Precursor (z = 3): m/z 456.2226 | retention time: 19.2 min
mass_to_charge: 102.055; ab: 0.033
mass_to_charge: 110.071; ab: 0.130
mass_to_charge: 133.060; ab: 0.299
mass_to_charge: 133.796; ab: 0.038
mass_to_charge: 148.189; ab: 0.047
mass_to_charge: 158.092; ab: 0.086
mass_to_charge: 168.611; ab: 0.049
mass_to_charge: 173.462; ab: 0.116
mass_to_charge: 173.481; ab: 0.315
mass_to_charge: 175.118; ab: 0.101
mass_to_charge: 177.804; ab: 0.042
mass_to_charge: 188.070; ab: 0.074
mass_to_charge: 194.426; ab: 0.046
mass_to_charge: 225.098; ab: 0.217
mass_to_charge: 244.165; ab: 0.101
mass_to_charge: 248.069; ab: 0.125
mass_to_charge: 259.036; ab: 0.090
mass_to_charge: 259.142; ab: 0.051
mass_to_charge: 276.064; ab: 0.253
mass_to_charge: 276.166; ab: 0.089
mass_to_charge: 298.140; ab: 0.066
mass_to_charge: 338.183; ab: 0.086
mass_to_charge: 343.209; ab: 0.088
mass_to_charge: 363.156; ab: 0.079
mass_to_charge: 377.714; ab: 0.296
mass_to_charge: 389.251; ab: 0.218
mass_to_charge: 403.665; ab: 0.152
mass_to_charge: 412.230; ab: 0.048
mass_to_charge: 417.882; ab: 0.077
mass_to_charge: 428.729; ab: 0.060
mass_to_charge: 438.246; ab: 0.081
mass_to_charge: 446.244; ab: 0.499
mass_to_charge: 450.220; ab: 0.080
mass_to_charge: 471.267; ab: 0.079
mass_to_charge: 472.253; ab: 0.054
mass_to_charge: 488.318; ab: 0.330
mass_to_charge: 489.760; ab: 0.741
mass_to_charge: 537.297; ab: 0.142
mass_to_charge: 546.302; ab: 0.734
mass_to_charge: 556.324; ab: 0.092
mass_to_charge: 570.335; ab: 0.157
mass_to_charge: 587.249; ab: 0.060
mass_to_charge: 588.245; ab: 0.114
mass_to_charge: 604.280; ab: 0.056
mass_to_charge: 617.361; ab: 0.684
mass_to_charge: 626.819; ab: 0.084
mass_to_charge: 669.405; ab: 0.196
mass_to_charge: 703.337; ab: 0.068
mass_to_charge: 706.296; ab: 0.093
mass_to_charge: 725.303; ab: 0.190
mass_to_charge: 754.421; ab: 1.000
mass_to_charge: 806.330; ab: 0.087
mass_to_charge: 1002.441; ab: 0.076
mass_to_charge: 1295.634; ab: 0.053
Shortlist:
1. DC(+57.02)LSHHEVLTR: 99%
Modified residues: carbamidomethylation on C2 | Calculated mass: 1365.6459 Da | Intensity explained: 65% | Bond coverage: 10 of 10 | Protein match: Serine--tRNA ligase, cytoplasmic (srs1, B6K7P5) | Observed mass: 1365.646 Da | Stretches of unproven order: none
Assigned peaks:
102.055 → immonium E
110.071 → immonium H
158.092 → y1-17
175.118 → y1
225.098 → SH internal
248.069 → a2
259.142 → y2-17
276.064 → b2
276.166 → y2
338.183 → LSH internal
377.714 → y6(2+)
389.251 → y3
417.882 → y10(3+)
446.244 → y7(2+)
450.220 → precursor-18(3+)
488.318 → y4
489.760 → y8(2+)
537.297 → y9-18(2+)
546.302 → y9(2+)
617.361 → y5
754.421 → y6

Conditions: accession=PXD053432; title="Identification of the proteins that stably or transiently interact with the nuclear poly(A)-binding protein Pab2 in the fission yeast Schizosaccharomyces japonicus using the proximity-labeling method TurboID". The specimen is from Schizosaccharomyces japonicus. Sample conditions: material: vegetative cells; genotype: Pab2-TurboID fusion; treatment: bait: Pab2-TurboID proximity labeling; extract: streptavidin enrichment of biotinylated proteins. Proteolysis was carried out with trypsin. Acquisition details: instrument Orbitrap Fusion, fragmentation HCD.